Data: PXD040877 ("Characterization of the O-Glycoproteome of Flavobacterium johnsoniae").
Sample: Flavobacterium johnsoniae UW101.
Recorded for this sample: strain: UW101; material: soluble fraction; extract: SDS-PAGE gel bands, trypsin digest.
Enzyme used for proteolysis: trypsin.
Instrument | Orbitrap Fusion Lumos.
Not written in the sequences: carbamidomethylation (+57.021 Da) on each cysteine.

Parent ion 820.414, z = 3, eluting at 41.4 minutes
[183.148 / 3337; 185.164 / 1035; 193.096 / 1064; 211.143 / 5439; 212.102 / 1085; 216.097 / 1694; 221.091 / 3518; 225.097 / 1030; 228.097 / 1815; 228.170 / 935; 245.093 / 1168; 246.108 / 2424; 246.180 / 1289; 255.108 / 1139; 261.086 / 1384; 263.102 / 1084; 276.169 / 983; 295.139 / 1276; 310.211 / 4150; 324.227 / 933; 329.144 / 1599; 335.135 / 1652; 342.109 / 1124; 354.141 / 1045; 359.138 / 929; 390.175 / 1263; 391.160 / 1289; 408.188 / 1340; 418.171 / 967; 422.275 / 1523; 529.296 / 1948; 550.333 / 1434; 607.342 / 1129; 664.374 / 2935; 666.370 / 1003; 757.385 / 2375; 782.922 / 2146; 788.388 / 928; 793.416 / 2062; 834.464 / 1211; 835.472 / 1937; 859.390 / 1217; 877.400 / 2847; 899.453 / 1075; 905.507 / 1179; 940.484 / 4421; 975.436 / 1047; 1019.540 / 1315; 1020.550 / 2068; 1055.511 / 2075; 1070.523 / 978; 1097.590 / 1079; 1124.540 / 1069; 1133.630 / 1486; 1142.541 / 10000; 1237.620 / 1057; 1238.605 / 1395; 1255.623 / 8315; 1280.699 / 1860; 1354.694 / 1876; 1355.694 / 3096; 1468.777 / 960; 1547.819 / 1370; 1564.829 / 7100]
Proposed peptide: YGNTTSGTLPLVLSDFENQFKK
Estimated confidence: 99%
PTMs: none | Formula: C111H171N27O36 | Calculated mass: 2458.2380 Da | Intensity explained: 67% | Bond coverage: 12 of 21 | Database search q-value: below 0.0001 | Neutral mass: 2458.220 Da
Fragment ions: [(183.148, "int LP-CO"), (193.096, "a2"), (211.143, "int LP"), (216.097, "int NT"), (221.091, "b2"), (228.097, "int TSG-H2O"), (246.108, "int TSG"), (263.102, "int DF"), (276.169, "int FK"), (310.211, "int PLV"), (324.227, "int LPL"), (335.135, "b3"), (390.175, "int NQF"), (391.160, "int FEN"), (418.171, "b4-H2O"), (422.275, "y3"), (550.333, "y4"), (664.374, "y5"), (782.922, "y13²⁺"), (793.416, "y6"), (877.400, "b9-H2O"), (940.484, "y7"), (975.436, "b10-NH3"), (1055.511, "y8"), (1124.540, "y9-H2O"), (1142.541, "y9"), (1237.620, "y10-H2O"), (1238.605, "y10-NH3"), (1255.623, "y10"), (1354.694, "y11"), (1355.694, "y11 13C"), (1564.829, "y13")]